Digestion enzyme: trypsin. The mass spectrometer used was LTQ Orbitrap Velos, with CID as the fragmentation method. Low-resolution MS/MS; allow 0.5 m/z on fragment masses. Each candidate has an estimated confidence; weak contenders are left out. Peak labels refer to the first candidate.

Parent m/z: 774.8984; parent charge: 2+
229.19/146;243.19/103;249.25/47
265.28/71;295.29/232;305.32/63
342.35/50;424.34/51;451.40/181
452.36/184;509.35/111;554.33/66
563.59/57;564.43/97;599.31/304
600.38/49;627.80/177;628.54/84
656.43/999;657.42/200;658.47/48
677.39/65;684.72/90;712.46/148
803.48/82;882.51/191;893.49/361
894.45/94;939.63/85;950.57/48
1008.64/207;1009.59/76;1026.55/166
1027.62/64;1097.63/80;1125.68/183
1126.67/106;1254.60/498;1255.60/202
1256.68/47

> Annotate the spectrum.
295.29: y2; 452.36: b1; 509.35: b2; 628.54: a3; 656.43: b3; 657.42: b3 iso1; 882.51: b5; 893.49: y8; 894.45: y8 iso1; 939.63: b6; 1008.64: b7-H2O; 1026.55: b7; 1027.62: b7 iso1; 1097.63: y10; 1125.68: b8; 1126.67: b8 iso1; 1254.60: b9; 1255.60: b9 iso1

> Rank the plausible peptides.
[iTRAQ8plex]-FGFPEGSVELY [0.99]

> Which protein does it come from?
Small ribosomal subunit protein uS3 (Rps3, P62909, Rattus norvegicus), residues 77 to 87; it is shared, with other genes numbering 1.

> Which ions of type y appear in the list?
y2, y8 and y10.

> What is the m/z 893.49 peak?
The signal at m/z 893.49 corresponds to y8, namely the last 8 residues (PEGSVELY), charge 1+.